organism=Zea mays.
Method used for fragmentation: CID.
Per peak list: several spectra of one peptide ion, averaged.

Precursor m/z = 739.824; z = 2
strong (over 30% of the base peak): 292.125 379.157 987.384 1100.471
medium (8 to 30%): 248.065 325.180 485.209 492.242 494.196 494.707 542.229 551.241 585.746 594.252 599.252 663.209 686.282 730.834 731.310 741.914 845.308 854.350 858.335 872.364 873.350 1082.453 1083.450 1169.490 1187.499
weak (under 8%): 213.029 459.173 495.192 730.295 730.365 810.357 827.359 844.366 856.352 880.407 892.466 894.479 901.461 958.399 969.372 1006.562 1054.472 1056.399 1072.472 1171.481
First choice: NPIC[Carbamidomethyl]GGSWDISC[Carbamidomethyl]L (high)
Mods: carbamidomethylation on C4 and carbamidomethylation on C12
Calculated mass: 1477.6330 Da
Matched intensity: 64%
Residues whose order the peaks leave open: N1-I3, C12-L13
Annotated peaks:
ion	m/z
y2	292.13
y3	379.16
y4	492.24
b3	325.18
b4	485.21
b5	542.23
b6	599.25
b7	686.28
b8	872.36
b9	987.38
b10	1100.47
b11	1187.50
b8-H2O	854.35
b9-H2O	969.37
b10-H2O	1082.45
b10-NH3	1083.45
b11-H2O	1169.49
a8	844.37
a10	1072.47
p-NH3^2	731.31
int(SC[Carbamidomethyl])	248.07